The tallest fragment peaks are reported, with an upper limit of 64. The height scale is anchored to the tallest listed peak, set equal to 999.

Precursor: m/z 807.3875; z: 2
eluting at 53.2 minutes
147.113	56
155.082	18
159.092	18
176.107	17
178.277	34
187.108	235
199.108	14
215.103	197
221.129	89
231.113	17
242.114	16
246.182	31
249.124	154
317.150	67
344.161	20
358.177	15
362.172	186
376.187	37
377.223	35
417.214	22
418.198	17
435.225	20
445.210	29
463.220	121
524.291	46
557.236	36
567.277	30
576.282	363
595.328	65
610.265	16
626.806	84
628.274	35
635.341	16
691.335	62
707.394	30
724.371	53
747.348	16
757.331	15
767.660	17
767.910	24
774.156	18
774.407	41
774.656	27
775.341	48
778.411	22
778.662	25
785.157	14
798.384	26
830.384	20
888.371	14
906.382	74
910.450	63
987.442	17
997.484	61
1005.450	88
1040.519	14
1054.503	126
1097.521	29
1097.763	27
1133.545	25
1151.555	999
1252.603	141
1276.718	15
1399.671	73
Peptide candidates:
- DVFTPGSWEAFMVK	99%
PTMs: none
Precursor mass error: +0.5 ppm
Cleavages seen: 12 of 13
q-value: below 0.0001
Protein: Tuftelin-interacting protein 11 (TFIP11, Q9UBB9)
Protein positions: 597-610
What each peak is: 147.113 is y1 | 155.082 is internal PG | 159.092 is imm W | 187.108 is a2 | 199.108 is internal TP | 215.103 is b2 | 221.129 is internal FT-28 | 231.113 is internal FT-18 | 242.114 is internal PGS | 246.182 is y2 | 249.124 is internal FT | 344.161 is b3-18 | 362.172 is b3 | 377.223 is y3 | 435.225 is a4 | 445.210 is b4-18 | 463.220 is b4 | 524.291 is y4 | 557.236 is internal PGSWE | 567.277 is y10-18(2+) | 576.282 is y10(2+) | 595.328 is y5 | 626.806 is y11(2+) | 628.274 is internal PGSWEA | 691.335 is y12-18(2+) | 724.371 is y6 | 798.384 is p-18(2+) | 910.450 is y7 | 997.484 is y8 | 1054.503 is y9 | 1133.545 is y10-18 | 1151.555 is y10 | 1252.603 is y11 | 1399.671 is y12

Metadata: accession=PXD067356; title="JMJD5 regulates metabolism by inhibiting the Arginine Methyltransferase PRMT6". Species listed for the study: Homo sapiens and Mus musculus. Recorded for this sample: genotype: JMJD5 catalytically dead mutant. The peptides result from digestion with trypsin. MS2 spectra: HCD, acquired on Orbitrap Fusion Lumos.